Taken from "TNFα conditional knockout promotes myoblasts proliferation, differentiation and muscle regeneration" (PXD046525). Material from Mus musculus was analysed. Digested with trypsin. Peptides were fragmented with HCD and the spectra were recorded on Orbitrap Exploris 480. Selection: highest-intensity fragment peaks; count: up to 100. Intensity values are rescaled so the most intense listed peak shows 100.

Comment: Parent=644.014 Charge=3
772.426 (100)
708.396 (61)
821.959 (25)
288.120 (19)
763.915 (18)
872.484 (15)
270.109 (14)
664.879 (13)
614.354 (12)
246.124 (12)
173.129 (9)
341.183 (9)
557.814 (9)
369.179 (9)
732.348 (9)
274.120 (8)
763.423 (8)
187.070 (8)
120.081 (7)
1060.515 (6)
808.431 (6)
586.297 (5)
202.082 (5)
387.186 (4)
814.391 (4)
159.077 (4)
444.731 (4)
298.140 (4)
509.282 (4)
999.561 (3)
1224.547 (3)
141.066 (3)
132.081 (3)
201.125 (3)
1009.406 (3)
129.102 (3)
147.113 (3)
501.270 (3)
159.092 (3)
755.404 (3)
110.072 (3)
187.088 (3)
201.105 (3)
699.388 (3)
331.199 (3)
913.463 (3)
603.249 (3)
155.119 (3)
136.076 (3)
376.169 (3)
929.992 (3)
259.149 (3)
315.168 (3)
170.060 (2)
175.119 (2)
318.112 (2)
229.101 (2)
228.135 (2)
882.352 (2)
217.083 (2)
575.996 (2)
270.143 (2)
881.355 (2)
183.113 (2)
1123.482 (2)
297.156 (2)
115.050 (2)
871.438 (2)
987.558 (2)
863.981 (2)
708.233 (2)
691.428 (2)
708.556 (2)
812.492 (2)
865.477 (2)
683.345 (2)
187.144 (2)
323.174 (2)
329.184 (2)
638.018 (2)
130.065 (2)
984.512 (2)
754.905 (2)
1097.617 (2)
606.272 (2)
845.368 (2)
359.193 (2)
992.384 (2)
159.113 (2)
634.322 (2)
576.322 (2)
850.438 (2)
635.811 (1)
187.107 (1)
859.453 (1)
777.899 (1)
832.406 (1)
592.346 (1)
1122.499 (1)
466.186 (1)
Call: ADTVQSTILLRPPYCPR
Match confidence: near certain
PTMs: none
Calculated monoisotopic mass: 1929.0142 Da
Bonds covered: 12 of 16
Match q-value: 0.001
Organism: Mus musculus
Observed mass: 1929.020 Da
Order taken from the database: P12-P16
Annotation: 772.43 y13(2+) | 708.40 y12(2+) | 821.96 y14(2+) | 288.12 b3 | 763.92 y13-NH3(2+) | 872.48 y15(2+) | 270.11 b3-H2O | 664.88 y11(2+) | 614.35 y10(2+) | 173.13 int(TV-CO) | 557.81 y9(2+) | 369.18 b4-H2O | 732.35 y6 | 763.42 y13-H2O(2+) | 187.07 b2 | 387.19 b4 | 159.08 a2 | 444.73 y7(2+) | 201.13 int(TV) | 501.27 y8(2+) | 699.39 y12-H2O(2+) | 136.08 imm(Y) | 929.99 y16(2+) | 315.17 int(VQS) | 175.12 y1 | 228.14 int(VQ) | 217.08 int(DT) | 183.11 int(TV-H2O) | 297.16 int(VQS-H2O) | 329.18 int(TVQ) | 984.51 y8-NH3 | 359.19 a4